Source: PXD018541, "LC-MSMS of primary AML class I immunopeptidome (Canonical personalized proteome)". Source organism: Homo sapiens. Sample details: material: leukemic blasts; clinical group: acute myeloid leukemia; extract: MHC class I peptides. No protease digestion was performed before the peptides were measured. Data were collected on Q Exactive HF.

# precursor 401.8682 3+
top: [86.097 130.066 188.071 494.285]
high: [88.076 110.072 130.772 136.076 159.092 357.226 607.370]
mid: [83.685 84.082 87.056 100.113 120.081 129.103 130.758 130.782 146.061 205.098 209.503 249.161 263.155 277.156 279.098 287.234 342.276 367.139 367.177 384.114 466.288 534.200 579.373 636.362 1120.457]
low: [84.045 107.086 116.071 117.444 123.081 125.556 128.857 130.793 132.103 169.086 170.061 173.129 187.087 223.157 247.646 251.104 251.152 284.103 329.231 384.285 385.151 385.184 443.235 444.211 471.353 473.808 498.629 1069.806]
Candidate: RTVHLYDNW
ID confidence: 0.98
Mods: none
Elemental formula: C55H78N16O15
Calculated monoisotopic mass: 1202.5833 Da
Precursor mass error: -0.4 ppm
Share of listed intensity explained: 54%
Species: Homo sapiens
Precursor neutral mass: 1202.583 Da
Residues whose order the peaks leave open: R1-V3, Y6-D7
Fragment matches: Imm-L/I 86.097 | b4 494.285 | Imm-W 159.092 | Imm-H 110.072 | Imm-Y 136.076 | b3 357.226 | b5 607.370 | y1 205.098 | int LY-CO 249.161 | Imm-N 87.056 | int YD 279.098 | a4 466.288 | a5 579.373 | int LY 277.156 | a3 329.231 | b4++ 247.646 | int YD-CO 251.104 | b7++ 443.235 | int HL 251.152 | int HL-CO 223.157 | y1-H2O 187.087